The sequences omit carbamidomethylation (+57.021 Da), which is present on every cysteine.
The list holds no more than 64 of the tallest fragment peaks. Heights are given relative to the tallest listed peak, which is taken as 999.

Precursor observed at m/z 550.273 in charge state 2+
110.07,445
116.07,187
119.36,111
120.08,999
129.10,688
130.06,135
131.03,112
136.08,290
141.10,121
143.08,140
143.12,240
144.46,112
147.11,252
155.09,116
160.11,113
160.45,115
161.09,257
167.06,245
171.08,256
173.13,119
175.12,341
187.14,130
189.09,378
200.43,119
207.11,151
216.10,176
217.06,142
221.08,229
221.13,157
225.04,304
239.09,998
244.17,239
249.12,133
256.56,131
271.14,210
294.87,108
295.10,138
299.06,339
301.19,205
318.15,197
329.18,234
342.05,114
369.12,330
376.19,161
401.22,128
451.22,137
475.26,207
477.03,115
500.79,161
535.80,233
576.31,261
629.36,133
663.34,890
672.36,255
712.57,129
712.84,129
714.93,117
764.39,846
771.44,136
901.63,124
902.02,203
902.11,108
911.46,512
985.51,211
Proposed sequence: TSFTSTVNSR - 99%
Chemical formula: C45H74N14O18
Theoretical neutral mass: 1098.5306 Da
Bonds covered: 7 of 9
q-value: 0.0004
Peak identities: 120.08 (imm F) | 161.09 (a2) | 171.08 (b2-H2O) | 175.12 (y1) | 189.09 (b2) | 318.15 (b3-H2O) | 376.19 (y3) | 475.26 (y4) | 576.31 (y5) | 663.34 (y6) | 764.39 (y7) | 911.46 (y8)

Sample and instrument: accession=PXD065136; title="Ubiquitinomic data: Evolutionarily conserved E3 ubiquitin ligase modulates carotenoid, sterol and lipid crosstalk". Organism of origin: Phaffia rhodozyma. Recorded for this sample: strain: CBS 6938; material: cells; time: 12 h culture; extract: K-ε-GG ubiquitin remnant peptide enrichment. Protease: trypsin. Acquisition details: instrument Q Exactive HF-X, fragmentation HCD.